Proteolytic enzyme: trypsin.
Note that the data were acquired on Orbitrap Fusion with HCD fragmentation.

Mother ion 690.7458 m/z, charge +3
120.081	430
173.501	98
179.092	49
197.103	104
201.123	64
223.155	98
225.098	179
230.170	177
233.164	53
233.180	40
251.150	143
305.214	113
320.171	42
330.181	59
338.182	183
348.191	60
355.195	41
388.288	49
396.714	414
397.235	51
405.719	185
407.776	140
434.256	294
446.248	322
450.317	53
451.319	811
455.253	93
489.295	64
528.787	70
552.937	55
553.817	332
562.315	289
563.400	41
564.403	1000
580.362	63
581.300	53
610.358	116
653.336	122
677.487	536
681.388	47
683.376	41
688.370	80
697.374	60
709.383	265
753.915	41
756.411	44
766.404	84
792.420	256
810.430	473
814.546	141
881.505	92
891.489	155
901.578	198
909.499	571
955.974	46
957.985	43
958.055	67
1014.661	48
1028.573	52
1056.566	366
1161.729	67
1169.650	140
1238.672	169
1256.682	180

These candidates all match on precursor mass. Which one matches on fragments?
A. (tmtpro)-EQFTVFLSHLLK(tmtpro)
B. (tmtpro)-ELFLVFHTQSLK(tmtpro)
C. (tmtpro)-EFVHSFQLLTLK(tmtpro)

The answer is A. Matching b and y ions: 18 for A, 4 for B and 4 for C.

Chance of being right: 0.99
Marked peaks:
* 451.32 = y1
* 564.40 = y2
* 677.49 = y3
* 814.55 = y4
* 407.78 = y4^2
* 901.58 = y5
* 1014.66 = y6
* 1161.73 = y7
* 434.26 = b1
* 562.32 = b2
* 709.38 = b3
* 810.43 = b4
* 909.50 = b5
* 1056.57 = b6
* 1169.65 = b7
* 1256.68 = b8
* 697.37 = b9^2
* 753.92 = b10^2
* 792.42 = b4-H2O
* 891.49 = b5-H2O
* 1238.67 = b8-H2O
* 688.37 = b9-H2O^2
* 681.39 = a3
* 881.51 = a5
* 1028.57 = a6
* 197.10 = internal SH-CO
* 201.12 = internal TV
* 223.16 = internal HL-CO
* 225.10 = internal SH
* 251.15 = internal HL
* 320.17 = internal LSH-H2O
* 330.18 = internal FTV-H2O
* 338.18 = internal LSH
* 348.19 = internal FTV
* 120.08 = imm. F
* 305.21 = intact tag